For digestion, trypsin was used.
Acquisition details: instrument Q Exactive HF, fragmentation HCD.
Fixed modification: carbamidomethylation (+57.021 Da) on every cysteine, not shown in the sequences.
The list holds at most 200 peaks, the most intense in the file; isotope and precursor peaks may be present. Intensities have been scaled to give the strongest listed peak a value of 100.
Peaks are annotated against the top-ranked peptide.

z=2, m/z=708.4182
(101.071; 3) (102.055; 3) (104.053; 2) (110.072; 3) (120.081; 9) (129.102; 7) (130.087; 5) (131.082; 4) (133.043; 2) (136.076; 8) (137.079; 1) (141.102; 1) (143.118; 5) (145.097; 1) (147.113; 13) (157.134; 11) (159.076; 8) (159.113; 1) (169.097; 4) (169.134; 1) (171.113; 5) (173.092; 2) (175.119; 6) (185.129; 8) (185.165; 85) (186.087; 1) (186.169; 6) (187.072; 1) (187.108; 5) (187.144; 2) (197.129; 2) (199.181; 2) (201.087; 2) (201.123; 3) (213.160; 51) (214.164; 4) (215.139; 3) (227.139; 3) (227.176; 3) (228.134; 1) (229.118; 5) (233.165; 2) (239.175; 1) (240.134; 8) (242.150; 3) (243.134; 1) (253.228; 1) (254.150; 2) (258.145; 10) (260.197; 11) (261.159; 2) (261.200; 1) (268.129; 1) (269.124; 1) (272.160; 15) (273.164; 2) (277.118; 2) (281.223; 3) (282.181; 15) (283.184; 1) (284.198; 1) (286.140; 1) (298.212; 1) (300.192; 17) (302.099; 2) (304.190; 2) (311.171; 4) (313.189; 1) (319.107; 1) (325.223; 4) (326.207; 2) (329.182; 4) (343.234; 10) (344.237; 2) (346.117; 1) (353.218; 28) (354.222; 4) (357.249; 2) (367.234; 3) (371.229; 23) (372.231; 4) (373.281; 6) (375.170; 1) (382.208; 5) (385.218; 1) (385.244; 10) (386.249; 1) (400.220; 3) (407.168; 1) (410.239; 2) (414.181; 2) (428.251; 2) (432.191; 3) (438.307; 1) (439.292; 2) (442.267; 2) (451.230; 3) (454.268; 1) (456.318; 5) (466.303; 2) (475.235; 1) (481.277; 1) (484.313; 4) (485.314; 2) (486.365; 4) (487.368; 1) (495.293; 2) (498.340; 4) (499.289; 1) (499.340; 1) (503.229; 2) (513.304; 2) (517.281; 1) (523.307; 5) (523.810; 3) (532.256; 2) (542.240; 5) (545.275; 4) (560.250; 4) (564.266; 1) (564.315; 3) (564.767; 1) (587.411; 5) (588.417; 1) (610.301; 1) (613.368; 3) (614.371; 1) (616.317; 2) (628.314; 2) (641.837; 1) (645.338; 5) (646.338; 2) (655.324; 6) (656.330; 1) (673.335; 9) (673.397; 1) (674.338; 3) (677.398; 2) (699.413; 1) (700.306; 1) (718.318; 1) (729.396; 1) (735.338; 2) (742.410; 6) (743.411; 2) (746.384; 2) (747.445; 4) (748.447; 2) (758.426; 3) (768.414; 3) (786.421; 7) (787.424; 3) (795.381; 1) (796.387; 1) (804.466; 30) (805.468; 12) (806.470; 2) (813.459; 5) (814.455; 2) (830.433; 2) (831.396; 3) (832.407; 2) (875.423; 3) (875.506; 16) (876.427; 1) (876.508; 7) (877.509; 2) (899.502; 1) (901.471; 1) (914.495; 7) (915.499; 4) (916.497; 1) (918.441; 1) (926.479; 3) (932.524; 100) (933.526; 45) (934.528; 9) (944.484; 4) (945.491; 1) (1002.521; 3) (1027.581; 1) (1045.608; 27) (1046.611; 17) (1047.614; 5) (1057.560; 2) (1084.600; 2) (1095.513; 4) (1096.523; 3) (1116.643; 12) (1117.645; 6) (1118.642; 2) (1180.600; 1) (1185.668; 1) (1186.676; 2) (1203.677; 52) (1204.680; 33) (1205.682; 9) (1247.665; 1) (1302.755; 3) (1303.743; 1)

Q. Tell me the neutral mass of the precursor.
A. The neutral mass is 1414.822 Da, from (m/z − 1.00728) × 2.

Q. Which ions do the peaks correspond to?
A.
147.113: y1+ +K
260.197: y2+ +L
373.281: y3+ +I
486.365: y4+ +L
587.411: y5+ +T
747.445: y6+ +C
804.466: y7+ +G
875.506: y8+ +A
932.524: y9+ +G
1045.608: y10+ +L
523.307: y10++
1116.643: y11+ +A
1203.677: y12+ +S
1302.755: y13+ +V
213.160: b2+ +IV
300.192: b3+ +S
371.229: b4+ +A
484.313: b5+ +L
129.102: y1-H2O+
130.087: y1-NH3+
1185.668: y12-H2O+
282.181: b3-H2O+
353.218: b4-H2O+
466.303: b5-H2O+
185.165: a2+
343.234: a4+
456.318: a5+
699.413: precursor-H2O++
131.082: int. SA-CO
143.118: int. LG-CO
157.134: int. AL-CO
159.076: int. SA
159.113: int. VS-CO
169.097: int. VS-H2O
171.113: int. LG
185.129: int. AL
186.087: int. GAG
187.108: int. VS
187.144: int. TL-CO
197.129: int. TL-H2O
199.181: int. LI-CO
215.139: int. TL
227.176: int. LI
240.134: int. VSA-H2O
242.150: int. ALG
254.150: int. SAL-H2O
258.145: int. VSA
272.160: int. SAL
313.189: int. ALGA
319.107: int. GCT
329.182: int. SALG
346.117: int. GAGC
375.170: int. CTL
432.191: int. GCTL
133.043: immonium C(cam)
186.169: a2+ isotope
214.164: b2+ isotope
261.200: y2+ isotope
273.164: int. SAL isotope
283.184: b3-H2O+ isotope
344.237: a4+ isotope
354.222: b4-H2O+ isotope
372.231: b4+ isotope
485.314: b5+ isotope
487.368: y4+ isotope
523.810: y10++ isotope
588.417: y5+ isotope
748.447: y6+ isotope
805.468: y7+ isotope
806.470: y7+ 2nd isotope
876.508: y8+ isotope
877.509: y8+ 2nd isotope
933.526: y9+ isotope
934.528: y9+ 2nd isotope
1046.611: y10+ isotope
1047.614: y10+ 2nd isotope
1117.645: y11+ isotope
1118.642: y11+ 2nd isotope
1204.680: y12+ isotope
1205.682: y12+ 2nd isotope

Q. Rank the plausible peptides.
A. IVSALGAGCTLILK
Chance of being right: 0.99
Alternatives: nothing close

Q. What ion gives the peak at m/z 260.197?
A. Assignment for m/z 260.197: y2+, i.e. the last 2 residues (LK), charge 1+.

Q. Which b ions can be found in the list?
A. b2, b3, b4 and b5.

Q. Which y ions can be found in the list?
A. y1, y2, y3, y4, y5, y6, y7, y8, y9, y10, y11, y12 and y13.